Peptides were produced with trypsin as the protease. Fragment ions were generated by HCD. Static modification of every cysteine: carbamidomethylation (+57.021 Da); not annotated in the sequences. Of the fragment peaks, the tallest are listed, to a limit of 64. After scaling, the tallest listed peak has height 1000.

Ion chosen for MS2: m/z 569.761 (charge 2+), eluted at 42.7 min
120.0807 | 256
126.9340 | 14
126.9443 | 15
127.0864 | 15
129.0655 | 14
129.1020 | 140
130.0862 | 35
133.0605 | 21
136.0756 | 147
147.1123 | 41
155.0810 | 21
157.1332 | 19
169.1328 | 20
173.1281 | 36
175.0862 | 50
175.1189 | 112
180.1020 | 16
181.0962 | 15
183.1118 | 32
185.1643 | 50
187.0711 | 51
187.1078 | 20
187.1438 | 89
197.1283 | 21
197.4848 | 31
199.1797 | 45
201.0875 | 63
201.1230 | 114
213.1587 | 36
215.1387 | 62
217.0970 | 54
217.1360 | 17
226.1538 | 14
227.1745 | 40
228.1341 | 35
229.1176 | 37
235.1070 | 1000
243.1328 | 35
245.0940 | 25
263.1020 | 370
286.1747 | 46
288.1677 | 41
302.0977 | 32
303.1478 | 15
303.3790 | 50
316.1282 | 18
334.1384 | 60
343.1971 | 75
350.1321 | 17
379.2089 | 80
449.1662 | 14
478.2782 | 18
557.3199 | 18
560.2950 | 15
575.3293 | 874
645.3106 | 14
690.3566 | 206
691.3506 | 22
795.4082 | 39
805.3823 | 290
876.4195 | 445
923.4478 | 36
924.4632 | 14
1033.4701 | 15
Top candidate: DFADDPVGFR
P(correct): 99%
Competing matches: none
Molecular formula: C51H71N13O17; Monoisotopic mass: 1137.5091 Da; Matched intensity: 69%
Marked peaks: immonium F 120.0807; int. PV-CO 169.1328; y1 175.1189; int. AD 187.0711; int. PV 197.1283; a2 235.1070; b2-H2O 245.0940; b2 263.1020; y5++ 288.1677; int. ADD 302.0977; b3-H2O 316.1282; b3 334.1384; y3 379.2089; b4 449.1662; y4 478.2782; y5 575.3293; y6 690.3566; y7 805.3823; y8 876.4195